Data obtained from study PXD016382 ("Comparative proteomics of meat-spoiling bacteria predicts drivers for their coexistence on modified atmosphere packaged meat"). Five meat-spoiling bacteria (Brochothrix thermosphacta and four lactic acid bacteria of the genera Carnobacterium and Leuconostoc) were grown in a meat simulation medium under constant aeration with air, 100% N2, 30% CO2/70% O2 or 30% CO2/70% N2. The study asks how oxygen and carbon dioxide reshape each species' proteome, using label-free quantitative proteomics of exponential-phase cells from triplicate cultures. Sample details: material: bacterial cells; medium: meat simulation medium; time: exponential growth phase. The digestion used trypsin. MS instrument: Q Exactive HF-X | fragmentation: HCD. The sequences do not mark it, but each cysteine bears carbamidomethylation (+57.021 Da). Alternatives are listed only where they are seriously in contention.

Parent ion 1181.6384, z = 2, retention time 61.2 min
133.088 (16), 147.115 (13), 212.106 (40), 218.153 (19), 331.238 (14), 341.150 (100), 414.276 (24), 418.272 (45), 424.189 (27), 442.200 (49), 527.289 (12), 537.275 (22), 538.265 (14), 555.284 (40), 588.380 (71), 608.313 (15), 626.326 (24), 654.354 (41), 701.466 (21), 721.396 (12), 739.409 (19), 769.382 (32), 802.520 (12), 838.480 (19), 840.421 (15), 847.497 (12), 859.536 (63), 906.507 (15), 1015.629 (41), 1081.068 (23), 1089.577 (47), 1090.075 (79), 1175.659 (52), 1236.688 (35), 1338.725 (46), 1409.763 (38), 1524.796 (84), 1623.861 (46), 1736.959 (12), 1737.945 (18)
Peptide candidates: {"LAPNETLVDAYCGVGTIGLSLAK": 0.99}
Molecular formula: C104H172N26O34S | Error: +15.8 ppm | Share of listed intensity explained: 82% | Bond coverage: 16 of 22 | Organism: Carnobacterium maltaromaticum | Neutral mass: 2361.262 Da
Fragment matches: 147.12 y(1); 212.11 internal-PN; 218.15 y(2); 331.24 y(3); 341.15 internal-PNE; 418.27 y(4); 442.20 internal-PNET; 555.28 internal-PNETL; 588.38 y(6); 608.31 b(6)-H2O; 626.33 b(6); 654.35 internal-PNETLV; 701.47 y(7); 721.40 b(7)-H2O; 739.41 b(7); 802.52 y(8); 838.48 b(8); 859.54 y(9); 1015.63 y(11); 1081.07 y(21)-NH3++; 1089.58 y(21)++; 1090.08 y(21)++ iso1; 1175.66 y(12); 1338.73 y(13); 1409.76 y(14); 1524.80 y(15); 1623.86 y(16); 1736.96 y(17)